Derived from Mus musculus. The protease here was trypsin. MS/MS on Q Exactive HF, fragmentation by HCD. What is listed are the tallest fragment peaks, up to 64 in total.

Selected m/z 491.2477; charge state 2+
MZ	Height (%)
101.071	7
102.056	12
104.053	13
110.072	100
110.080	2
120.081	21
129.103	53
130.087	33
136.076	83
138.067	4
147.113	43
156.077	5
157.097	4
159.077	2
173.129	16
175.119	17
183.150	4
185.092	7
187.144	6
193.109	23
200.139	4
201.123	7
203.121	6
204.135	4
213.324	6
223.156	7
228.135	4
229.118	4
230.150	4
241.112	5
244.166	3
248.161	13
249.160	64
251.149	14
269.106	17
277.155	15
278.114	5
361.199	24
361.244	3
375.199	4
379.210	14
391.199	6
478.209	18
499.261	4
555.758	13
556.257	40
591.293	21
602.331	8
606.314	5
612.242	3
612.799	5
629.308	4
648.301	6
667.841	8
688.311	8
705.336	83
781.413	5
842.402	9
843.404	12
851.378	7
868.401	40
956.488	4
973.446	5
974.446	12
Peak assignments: 102.056 [imm(E)] | 136.076 [imm(Y)] | 175.119 [y1] | 249.160 [a2] | 277.155 [b2] | 375.199 [y3] | 391.199 [b3] | 478.209 [y4] | 591.293 [y5] | 688.311 [y6-NH3] | 705.336 [y6] | 851.378 [y7-NH3] | 868.401 [y7]
Top candidate: IYNLCAER (very high)
Modifications: none
Calculated monoisotopic mass: 980.4750 Da
Matched intensity: 38%
Bonds covered: 6 of 7
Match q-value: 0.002